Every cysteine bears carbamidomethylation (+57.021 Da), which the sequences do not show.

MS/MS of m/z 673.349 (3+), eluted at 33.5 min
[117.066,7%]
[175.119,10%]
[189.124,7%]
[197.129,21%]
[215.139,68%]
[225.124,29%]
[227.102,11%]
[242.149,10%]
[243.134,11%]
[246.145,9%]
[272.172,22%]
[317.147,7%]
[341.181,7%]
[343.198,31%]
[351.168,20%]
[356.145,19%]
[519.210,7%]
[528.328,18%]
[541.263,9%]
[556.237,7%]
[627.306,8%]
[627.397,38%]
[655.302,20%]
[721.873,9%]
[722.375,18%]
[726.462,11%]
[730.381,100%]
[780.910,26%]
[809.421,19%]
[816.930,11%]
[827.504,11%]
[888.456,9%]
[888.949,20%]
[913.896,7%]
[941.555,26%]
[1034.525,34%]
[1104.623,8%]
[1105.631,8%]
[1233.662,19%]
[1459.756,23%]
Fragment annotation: y_1 (175.12), a_2 (215.14), b_2-H2O (225.12), internal PE (227.10), b_2 (243.13), y_2 (272.17), internal GSAT (317.15), internal PEE (356.15), internal PEEY (519.21), y_4 (528.33), b_6-H2O (541.26), y_5 (627.40), y_12-NH3++ (721.87), y_6 (726.46), y_12++ (730.38), y_13++ (780.91), y_7 (827.50), y_16++ (888.46), y_8 (941.56), y_9 (1104.62), y_9 13C (1105.63), y_10 (1233.66), y_12 (1459.76)
Assignment: ELGSATPEEYNTVVQKPR, 99%
Intensity explained: 66%
Backbone bonds with an ion: 12 of 17
Source protein: Serine/threonine-protein kinase ATR (ATR, Q13535)
Location: 17-34
Species: Homo sapiens

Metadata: Material from Homo sapiens was analysed. Digestion: trypsin. Ions fragmented via HCD.